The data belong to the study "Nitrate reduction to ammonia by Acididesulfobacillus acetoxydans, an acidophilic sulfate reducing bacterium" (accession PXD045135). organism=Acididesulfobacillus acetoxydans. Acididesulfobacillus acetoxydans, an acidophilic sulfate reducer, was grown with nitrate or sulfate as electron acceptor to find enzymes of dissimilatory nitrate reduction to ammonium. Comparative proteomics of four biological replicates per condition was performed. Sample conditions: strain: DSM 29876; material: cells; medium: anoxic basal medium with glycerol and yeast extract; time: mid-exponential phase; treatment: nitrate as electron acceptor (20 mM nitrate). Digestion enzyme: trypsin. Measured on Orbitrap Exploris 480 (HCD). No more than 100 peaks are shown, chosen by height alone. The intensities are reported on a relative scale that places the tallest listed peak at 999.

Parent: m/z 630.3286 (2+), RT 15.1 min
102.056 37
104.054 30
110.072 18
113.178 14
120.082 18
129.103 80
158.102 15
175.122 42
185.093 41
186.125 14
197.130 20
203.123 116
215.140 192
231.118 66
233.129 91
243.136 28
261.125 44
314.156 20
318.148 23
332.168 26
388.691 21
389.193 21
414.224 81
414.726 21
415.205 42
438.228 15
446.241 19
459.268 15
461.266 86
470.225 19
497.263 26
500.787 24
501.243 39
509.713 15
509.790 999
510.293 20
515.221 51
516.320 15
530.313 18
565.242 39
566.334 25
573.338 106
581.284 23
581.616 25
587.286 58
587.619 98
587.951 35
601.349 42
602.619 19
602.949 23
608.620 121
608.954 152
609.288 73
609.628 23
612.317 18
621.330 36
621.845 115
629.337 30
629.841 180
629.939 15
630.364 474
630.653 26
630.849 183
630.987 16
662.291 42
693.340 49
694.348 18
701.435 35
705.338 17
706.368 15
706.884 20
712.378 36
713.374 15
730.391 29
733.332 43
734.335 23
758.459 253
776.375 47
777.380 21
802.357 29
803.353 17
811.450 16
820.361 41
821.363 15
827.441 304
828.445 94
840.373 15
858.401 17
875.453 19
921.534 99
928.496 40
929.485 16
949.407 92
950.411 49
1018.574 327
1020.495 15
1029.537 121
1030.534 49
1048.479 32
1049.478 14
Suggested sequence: MVTTPEAAAAAAR [firm, 99%]
Modified residues: none
Chemical formula: C52H90N16O18S
Theoretical neutral mass: 1258.6340 Da
Mass error: +6.9 ppm
Intensity explained: 19%
Bonds covered: 8 of 12
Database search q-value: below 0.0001
Protein match: Succinate--CoA ligase [ADP-forming] subunit beta (sucC, A0A8S0WFY4)
Observed mass: 1258.643 Da
Residues whose order the peaks leave open: M1-V2
Identified fragments: 102.056: imm(E), 104.054: imm(M), 175.122: y1, 203.123: a2, 231.118: b2, 314.156: b3-H2O, 332.168: b3, 414.224: y9++, 414.726: y9++ isotope, 415.205: b4-H2O, 459.268: y5, 530.313: y6, 601.349: y7, 621.330: prec-H2O++, 712.378: y8-H2O, 730.391: y8, 827.441: y9, 828.445: y9 isotope, 928.496: y10, 1029.537: y11, 1030.534: y11 isotope
Probable co-eluting peptide: RQDDFASEVM(ox)KEM(ox)NR, charge 3, m/z 629.95; its peaks: 565.242: y4, 693.340: y5, 733.332: b6, 820.361: b7, 840.373: y6, 949.407: b8, 1048.479: b9